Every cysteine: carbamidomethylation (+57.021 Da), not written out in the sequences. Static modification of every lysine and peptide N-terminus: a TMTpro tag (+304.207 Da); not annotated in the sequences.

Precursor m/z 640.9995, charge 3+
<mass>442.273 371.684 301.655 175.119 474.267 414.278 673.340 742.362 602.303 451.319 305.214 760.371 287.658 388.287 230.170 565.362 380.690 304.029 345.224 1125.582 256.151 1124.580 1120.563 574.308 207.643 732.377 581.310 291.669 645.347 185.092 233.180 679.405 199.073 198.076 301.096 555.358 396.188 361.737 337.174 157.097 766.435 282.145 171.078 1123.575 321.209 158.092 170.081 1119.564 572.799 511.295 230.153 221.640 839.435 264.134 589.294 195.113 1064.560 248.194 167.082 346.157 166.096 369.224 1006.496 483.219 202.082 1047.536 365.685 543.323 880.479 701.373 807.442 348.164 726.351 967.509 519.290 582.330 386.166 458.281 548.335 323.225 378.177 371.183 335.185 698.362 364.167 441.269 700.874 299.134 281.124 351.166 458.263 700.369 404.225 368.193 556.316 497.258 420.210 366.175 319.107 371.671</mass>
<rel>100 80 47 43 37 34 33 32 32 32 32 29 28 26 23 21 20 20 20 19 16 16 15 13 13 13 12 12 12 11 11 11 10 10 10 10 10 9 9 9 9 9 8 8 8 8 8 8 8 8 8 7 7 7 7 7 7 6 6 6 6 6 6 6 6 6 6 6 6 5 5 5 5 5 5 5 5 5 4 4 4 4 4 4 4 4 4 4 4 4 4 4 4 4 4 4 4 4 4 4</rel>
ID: HCASPPSNSNNK (secure, 99%)
Modifications: only the fixed ones
Precursor error: -0.1 ppm
Matched intensity: 56%
Backbone bonds with an ion: 11 of 11
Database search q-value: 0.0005
Protein: Sterol-4-alpha-carboxylate 3-dehydrogenase, decarboxylating (Nsdhl, Q5PPL3)
Order taken from the database: none
Fragment matches: b1 (442.273), b4-H2O++ (371.684), b2++ (301.655), a1 (414.278), b3 (673.340), b4-H2O (742.362), b2 (602.303), y1 (451.319), tag ion (305.214), b4 (760.371), y2 (565.362), b4++ (380.690), a2 (574.308), a4 (732.377), y8++ (581.310), a3 (645.347), SP internal (185.092), y3 (679.405), CAS-H2O internal (301.096), PPSN internal (396.188), b3++ (337.174), SP-CO internal (157.097), y4 (766.435), SPP internal (282.145), y8-NH3++ (572.799), b1++ (221.640), SPP-H2O internal (264.134), PP internal (195.113), y7 (1064.560), SP-H2O internal (167.082), PPSNS internal (483.219), SN internal (202.082), y7-NH3 (1047.536), y5 (880.479), y6 (967.509), PSNS internal (386.166), y2-NH3 (548.335), PSN internal (299.134), PSN-H2O internal (281.124), b5-H2O++ (420.210), CAS internal (319.107)

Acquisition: The sample was obtained from Rattus norvegicus. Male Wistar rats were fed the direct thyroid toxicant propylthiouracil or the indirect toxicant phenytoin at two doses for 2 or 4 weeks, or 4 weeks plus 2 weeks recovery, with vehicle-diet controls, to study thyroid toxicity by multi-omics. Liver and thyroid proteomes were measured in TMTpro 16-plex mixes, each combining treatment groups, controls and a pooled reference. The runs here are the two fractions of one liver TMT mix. Tissue lysed in RIPA buffer with inhibitors; SP3 digestion with trypsin; TMTpro 16-plex labelling; two fractions; nano-LC (UltiMate 3000, NanoMate ESI) on Q Exactive HF, top-15 data-dependent acquisition. Conditions of this sample: strain: Wistar (RjHan:WI), male; material: liver; fraction: 2. Enzyme: trypsin. The peptide ions were fragmented by HCD; the mass spectrometer was Q Exactive HF.